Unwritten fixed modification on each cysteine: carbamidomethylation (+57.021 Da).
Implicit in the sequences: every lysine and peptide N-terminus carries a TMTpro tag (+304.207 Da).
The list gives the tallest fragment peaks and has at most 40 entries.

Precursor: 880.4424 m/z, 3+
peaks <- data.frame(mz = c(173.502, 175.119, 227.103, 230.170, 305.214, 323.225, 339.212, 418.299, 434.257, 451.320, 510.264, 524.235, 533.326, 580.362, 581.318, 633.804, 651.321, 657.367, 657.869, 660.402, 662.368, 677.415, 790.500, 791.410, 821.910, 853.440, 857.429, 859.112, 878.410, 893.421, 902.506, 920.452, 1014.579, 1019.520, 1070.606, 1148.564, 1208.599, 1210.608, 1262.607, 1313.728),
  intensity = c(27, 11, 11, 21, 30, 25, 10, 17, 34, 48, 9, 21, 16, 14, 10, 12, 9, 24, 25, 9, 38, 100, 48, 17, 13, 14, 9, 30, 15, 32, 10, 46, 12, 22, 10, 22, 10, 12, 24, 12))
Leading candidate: EVEEEVENPEM(+15.99)VDLPEK
Certainty: 0.99
Runners-up: none
Mods: oxidation on M11
Formula: C101[13C]14H185N21[15N]4O42S
Intensity explained: 59%
Bonds covered: 12 of 16
Protein's organism: Rattus norvegicus
Fragment assignments: 227.103 internal-PE | 305.214 tag ion | 339.212 y3 2+ | 434.257 b1 | 451.320 y1 | 533.326 b2 | 580.362 y2 | 662.368 b3 | 677.415 y3 | 790.500 y4 | 791.410 b4 | 859.112 p-CH4SO 3+ | 920.452 b5 | 1019.520 b6 | 1148.564 b7 | 1262.607 b8 | 1313.728 y9-CH4SO

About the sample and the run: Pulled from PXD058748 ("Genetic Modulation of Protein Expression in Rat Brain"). Sample: Rattus norvegicus. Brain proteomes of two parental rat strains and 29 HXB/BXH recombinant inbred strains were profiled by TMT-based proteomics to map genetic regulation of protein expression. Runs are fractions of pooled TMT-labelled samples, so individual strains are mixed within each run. Sample conditions: material: whole brain. Protease for the digest: trypsin. MS/MS on Orbitrap Fusion, fragmentation by HCD.